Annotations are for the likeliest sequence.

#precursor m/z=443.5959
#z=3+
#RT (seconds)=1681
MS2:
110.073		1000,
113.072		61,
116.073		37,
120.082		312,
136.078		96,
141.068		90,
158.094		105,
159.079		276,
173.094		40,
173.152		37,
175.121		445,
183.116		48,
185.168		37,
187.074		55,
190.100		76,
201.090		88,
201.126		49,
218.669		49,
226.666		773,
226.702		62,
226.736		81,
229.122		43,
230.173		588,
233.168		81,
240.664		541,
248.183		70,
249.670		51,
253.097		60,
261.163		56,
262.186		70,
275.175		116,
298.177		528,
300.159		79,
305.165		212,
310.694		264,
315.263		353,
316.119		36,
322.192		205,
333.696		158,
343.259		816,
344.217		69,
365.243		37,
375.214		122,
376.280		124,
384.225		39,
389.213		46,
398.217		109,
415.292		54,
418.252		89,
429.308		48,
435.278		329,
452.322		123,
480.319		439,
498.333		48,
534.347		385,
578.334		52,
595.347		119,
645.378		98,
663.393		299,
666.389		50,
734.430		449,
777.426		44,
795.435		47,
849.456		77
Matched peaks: y1 +R at 175.121 | y2 +F at 322.192 | y3 +L at 435.278 | y4 +V at 534.347 | y5 +E at 663.393 | y6 +A at 734.430 | y7 +N(+0.98) at 849.456 | b1 +(+229.16)-I at 343.259 | b2 +H at 480.319 | b2²⁺ at 240.664 | b3 +N(+0.98) at 595.347 | b3²⁺ at 298.177 | b4 +A at 666.389 | b4²⁺ at 333.696 | b5 +E at 795.435 | b5²⁺ at 398.217 | y1-NH3 at 158.094 | y2-NH3 at 305.165 | y3-NH3 at 418.252 | y5-H2O at 645.378 | b5-H2O at 777.426 | b5-H2O²⁺ at 389.213 | a1 at 315.263 | a2 at 452.322 | internal-N(+0.98)A-CO at 159.079 | internal-AE-CO at 173.094 | internal-N(+0.98)A at 187.074 | internal-AE at 201.090 | internal-EV-CO at 201.126 | internal-EV at 229.122 | internal-LF-CO at 233.168 | internal-HN(+0.98) at 253.097 | internal-LF at 261.163 | internal-AEV at 300.159 | internal-N(+0.98)AE at 316.119 | immonium H at 110.073 | immonium F at 120.082 | whole tag at 230.173
Candidates:
1. (+229.16)-IHN(+0.98)AEVLFR (confidence 99%)
Modifications: a TMT 6/10/11-plex tag on the N-terminus and deamidation on N3
Calculated mass: 1327.7451 Da
Error: +15.6 ppm
Cleavages seen: 8 of 8
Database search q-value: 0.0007
Neutral mass: 1327.766 Da
Stretches of unproven order: none

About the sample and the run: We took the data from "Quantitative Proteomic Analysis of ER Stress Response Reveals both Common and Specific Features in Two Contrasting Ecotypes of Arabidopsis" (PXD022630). Taxonomy: Arabidopsis thaliana. Recorded for this sample: material: whole seedlings. The enzyme used for digestion was trypsin. For these measurements the instrument was Q Exactive and fragmentation was done by HCD.